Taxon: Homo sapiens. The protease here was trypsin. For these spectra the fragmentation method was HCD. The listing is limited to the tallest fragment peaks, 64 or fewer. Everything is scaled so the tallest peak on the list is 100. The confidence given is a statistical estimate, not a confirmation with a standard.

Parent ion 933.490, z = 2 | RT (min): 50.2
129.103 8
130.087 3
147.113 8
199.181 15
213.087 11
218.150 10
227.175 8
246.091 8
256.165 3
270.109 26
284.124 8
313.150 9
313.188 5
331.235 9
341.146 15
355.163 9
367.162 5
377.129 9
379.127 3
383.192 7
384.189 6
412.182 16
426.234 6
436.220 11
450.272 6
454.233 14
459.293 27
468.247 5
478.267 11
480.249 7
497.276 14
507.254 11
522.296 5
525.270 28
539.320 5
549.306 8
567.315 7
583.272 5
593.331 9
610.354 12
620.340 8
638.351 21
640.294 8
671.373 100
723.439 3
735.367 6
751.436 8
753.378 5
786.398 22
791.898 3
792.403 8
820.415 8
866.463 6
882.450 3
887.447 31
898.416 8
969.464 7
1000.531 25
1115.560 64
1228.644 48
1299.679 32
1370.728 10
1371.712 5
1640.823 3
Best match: LLGPDAAIN[Deamidated]LTDPDGALAK (prob. 0.90)
Mods: deamidation on N9 | Elemental formula: C82H136N20O29 | Calculated mass: 1864.9782 Da | Intensity explained: 79% | Measured neutral mass: 1864.965 Da | Order not fixed by the main ion series: P4-D5, P13-D14, G15-A16
Assigned peaks:
129.103  y1-H2O
130.087  y1-NH3
147.113  y1
199.181  a2
213.087  internal-PD
218.150  y2
227.175  b2
256.165  internal-AAI
270.109  internal-GPD
284.124  internal-PDA
313.188  internal-GALA
331.235  y3
341.146  internal-GPDA
355.163  internal-PDAA
383.192  internal-LGPD
454.233  internal-PDGAL
459.293  y5
468.247  internal-PDAAI
478.267  b5-H2O
525.270  internal-PDGALA
539.320  a6
549.306  b6-H2O
567.315  b6
583.272  internal-PDAAIN[Deamidated]
610.354  a7
620.340  b7-H2O
638.351  b7
671.373  y7
723.439  a8
751.436  b8
786.398  y8
791.898  y16(2+)
820.415  y17(2+)
866.463  b9
887.447  y9
1000.531  y10
1115.560  y11
1228.644  y12
1299.679  y13
1370.728  y14